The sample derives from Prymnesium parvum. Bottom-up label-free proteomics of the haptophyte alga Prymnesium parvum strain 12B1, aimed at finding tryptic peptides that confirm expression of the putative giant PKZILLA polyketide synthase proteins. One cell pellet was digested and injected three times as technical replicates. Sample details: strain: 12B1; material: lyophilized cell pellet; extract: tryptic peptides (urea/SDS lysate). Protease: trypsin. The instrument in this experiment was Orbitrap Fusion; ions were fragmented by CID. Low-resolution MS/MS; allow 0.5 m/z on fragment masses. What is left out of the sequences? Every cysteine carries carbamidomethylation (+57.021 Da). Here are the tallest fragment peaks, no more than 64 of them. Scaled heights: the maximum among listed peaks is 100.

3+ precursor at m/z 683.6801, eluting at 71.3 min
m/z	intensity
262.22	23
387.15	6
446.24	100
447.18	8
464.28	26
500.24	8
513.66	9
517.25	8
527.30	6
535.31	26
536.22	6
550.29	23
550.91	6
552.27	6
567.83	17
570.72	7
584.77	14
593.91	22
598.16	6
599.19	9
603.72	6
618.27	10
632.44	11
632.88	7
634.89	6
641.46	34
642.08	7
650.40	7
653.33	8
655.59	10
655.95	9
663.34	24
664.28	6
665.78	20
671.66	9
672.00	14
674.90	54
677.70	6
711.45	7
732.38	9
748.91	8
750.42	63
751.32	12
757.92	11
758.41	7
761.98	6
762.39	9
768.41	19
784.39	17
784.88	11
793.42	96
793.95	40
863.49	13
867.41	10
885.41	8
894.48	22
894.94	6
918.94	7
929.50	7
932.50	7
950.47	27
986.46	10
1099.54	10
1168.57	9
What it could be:
#1 RVETSLNEGLSLSQAW[Oxidation]SR	90%
Error: -5.0 ppm; Cleavages seen: 9 of 17; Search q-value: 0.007; Residues the ladder does not order: R1-E8, S17-R18
Interpreted peaks: y2 +SR 262.22 | y3 +W[Oxidation] 464.28 | y4 +A 535.31 | y5 +Q 663.34 | y6 +S 750.42 | y7 +L 863.49 | y8 +S 950.47 | b8 929.50 | b9 +G 986.46 | b10 +L 1099.54 | b10^2 550.29 | b11^2 +S 593.91 | b12^2 +L 650.40 | b14^2 +SQ 757.92 | b15^2 +A 793.42 | b16^2 +W[Oxidation] 894.48 | y3-18 446.24 | y4-18 517.25 | y6-18 732.38 | y8-18 932.50 | b12-18^2 641.46 | b14-18^2 748.91 | parent-18^3 677.70 | y3-18 isotope 447.18 | y4 isotope 536.22 | y5 isotope 664.28 | y6 isotope 751.32